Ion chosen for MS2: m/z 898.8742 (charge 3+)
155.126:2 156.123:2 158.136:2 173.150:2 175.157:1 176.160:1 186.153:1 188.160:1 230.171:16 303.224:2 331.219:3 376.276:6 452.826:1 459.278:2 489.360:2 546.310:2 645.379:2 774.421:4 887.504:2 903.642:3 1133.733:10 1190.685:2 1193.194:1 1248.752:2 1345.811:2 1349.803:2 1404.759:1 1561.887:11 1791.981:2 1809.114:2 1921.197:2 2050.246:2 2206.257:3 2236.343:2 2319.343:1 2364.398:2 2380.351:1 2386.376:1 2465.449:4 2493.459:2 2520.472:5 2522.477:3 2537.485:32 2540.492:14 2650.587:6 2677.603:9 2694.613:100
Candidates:
* [TMT6plex]-TQSVEITK[TMT6plex]TDTEGK[TMT6plex]IK[TMT6plex] (prob. 0.99)
Elemental formula: C107[13C]16H212N24[15N]4O37
Theoretical neutral mass: 2693.5986 Da
Matched intensity: 66%
Backbone bonds with an ion: 12 of 15
Protein match: CD2-associated protein (CD2AP, Q9Y5K6)
Measured neutral mass: 2693.601 Da
Fragment assignments: {"intact tag": 230.17, "a1": 303.22, "b1": 331.22, "y1": 376.28, "b2": 459.28, "y2": 489.36, "b3": 546.31, "b4": 645.38, "b5": 774.42, "b6": 887.50, "y4": 903.64, "y6": 1133.73, "y7": 1248.75, "b8": 1345.81, "y8": 1349.80, "b10": 1561.89, "b12": 1791.98, "y11": 1921.20, "y12": 2050.25, "b14": 2206.26, "y14": 2236.34, "b15": 2319.34, "y15": 2364.40, "parent": 2694.61}

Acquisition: Organism: Homo sapiens. Conditions of this sample: strain: iPSC line with NKX2-1 GFP and SFTPC tdTomato reporters; material: iPSC-derived alveolar epithelial type 2 cells; genotype: doxycycline-inducible KRAS G12D in AAVS1; extract: whole proteome; tmt mix: doxycycline vs vehicle. The protease here was trypsin. MS instrument: Q Exactive HF-X. Note that fragments of known charge are reported as if singly charged.